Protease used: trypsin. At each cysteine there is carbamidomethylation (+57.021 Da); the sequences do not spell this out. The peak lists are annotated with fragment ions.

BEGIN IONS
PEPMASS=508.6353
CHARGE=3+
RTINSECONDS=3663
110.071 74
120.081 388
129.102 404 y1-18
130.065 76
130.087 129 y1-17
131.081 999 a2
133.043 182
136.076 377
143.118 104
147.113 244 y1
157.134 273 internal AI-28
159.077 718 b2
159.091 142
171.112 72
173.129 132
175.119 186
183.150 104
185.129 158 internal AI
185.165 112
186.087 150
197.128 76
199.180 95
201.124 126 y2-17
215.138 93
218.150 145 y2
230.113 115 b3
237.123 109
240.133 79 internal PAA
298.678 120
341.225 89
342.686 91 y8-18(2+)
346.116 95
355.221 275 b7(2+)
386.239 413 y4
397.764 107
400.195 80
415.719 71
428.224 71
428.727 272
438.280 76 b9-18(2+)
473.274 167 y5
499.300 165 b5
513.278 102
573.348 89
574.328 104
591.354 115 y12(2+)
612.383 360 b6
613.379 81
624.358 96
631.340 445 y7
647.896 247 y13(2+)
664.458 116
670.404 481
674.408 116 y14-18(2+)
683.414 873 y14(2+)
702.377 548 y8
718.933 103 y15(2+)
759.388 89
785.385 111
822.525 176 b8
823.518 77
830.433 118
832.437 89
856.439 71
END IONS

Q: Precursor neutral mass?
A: Result 1522.884 Da; calc: (m/z − 1.00728) × 3.

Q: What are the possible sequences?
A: SAAIRIPLAGTSPAAK
Confidence in the match: 99%

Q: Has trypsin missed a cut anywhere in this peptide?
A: Yes, 1; the enzyme did not cut after R5.

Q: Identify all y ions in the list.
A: y1, y2, y4, y5, y7, y8, y12, y13, y14 and y15.

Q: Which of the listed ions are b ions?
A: b2, b3, b5, b6, b7 and b8.